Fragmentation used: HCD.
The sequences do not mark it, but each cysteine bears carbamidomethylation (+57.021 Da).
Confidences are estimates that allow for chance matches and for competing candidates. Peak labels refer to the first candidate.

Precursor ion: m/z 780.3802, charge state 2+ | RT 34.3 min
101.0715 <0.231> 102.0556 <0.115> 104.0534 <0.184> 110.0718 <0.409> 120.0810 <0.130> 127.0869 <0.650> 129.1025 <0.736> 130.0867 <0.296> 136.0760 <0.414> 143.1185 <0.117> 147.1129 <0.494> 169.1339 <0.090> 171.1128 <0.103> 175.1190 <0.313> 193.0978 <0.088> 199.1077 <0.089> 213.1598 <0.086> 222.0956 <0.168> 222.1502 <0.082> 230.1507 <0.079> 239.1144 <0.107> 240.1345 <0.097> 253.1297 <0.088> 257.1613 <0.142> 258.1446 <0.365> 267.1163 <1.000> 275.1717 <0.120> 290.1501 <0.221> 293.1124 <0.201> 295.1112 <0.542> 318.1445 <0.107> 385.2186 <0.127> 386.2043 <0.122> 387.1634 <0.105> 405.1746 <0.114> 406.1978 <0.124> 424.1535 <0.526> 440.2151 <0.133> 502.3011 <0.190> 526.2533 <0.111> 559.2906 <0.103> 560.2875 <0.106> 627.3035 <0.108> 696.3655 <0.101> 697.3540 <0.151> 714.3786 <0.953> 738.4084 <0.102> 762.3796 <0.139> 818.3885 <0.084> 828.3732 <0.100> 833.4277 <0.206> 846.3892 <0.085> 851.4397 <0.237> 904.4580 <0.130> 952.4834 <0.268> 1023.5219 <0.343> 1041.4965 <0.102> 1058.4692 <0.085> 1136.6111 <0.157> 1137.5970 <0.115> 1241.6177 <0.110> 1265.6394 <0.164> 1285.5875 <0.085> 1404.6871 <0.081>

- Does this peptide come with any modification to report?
  No modification to report.

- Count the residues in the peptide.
  Number of residues: 13.

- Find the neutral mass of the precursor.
  Taking the proton mass 1.00728 off the m/z and then multiplying by 2 gives 1558.746 Da.

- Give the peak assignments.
  147.1129 (y1 +K), 275.1717 (y2 +Q), 502.3011 (y4 +VQ), 714.3786 (y6 +PD), 851.4397 (y7 +H), 952.4834 (y8 +T), 1023.5219 (y9 +A), 1136.6111 (y10 +L), 1265.6394 (y11 +E), 295.1112 (b2 +MY), 424.1535 (b3 +E), 846.3892 (b7), 1058.4692 (b9 +PD), 1285.5875 (b11 +VQ), 129.1025 (y1-H2O), 130.0867 (y1-NH3), 257.1613 (y2-H2O), 258.1446 (y2-NH3), 385.2186 (y3-H2O), 386.2043 (y3-NH3), 696.3655 (y6-H2O), 697.3540 (y6-NH3), 833.4277 (y7-H2O), 560.2875 (y10-NH3^2), 828.3732 (b7-H2O), 267.1163 (a2), 818.3885 (a7), 239.1144 (internal TH), 293.1124 (internal YE), 406.1978 (internal YEL), 440.2151 (internal PDVQ), 101.0715 (immonium Q), 102.0556 (immonium E), 104.0534 (immonium M), 110.0718 (immonium H), 136.0760 (immonium Y)

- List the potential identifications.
  MYELATHPDVQQK (prob. 99%)

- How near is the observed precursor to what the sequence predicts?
  The error is +0.6 ppm relative to the theoretical m/z of 780.3798.